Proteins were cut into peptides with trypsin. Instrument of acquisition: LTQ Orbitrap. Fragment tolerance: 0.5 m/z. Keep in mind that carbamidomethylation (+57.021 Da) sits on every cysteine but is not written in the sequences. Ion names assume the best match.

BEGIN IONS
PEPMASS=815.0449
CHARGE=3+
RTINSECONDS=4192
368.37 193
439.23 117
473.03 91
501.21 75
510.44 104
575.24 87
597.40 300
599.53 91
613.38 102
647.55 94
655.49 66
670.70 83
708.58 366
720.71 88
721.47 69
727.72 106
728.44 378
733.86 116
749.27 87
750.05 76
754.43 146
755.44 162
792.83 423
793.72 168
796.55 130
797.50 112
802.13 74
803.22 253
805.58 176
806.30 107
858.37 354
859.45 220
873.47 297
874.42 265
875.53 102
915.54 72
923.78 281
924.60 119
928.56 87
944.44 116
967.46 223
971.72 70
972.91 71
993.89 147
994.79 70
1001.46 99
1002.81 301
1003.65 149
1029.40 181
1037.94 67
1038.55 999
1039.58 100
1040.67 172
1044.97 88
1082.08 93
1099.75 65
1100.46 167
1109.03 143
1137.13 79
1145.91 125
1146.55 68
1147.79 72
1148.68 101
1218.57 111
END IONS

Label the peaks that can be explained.
y3 +SQK[Label:13C(6)] = 368.37, y4 +A = 439.23, y5 +A = 510.44, y6 +S = 597.40, y7 +M = 728.44, y11 = 1218.57, y18^2 = 1044.97, y19^2 +Q = 1109.03, b10^2 = 613.38, b13^2 +DDE = 792.83, b14^2 +M = 858.37, b16^2 +MS = 967.46, b17^2 +A = 1002.81, b18^2 +A = 1038.55, b19^2 +S = 1082.08, b20^2 +Q = 1145.91, b20-H2O^2 = 1137.13

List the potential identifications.
ILQDYVEHQVDDEMMSAASQK[Label:13C(6)]
P(correct): 0.99

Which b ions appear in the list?
b10, b13, b14, b16, b17, b18, b19 and b20.

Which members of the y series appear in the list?
y3, y4, y5, y6, y7, y11, y18 and y19.

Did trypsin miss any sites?
Count: 0.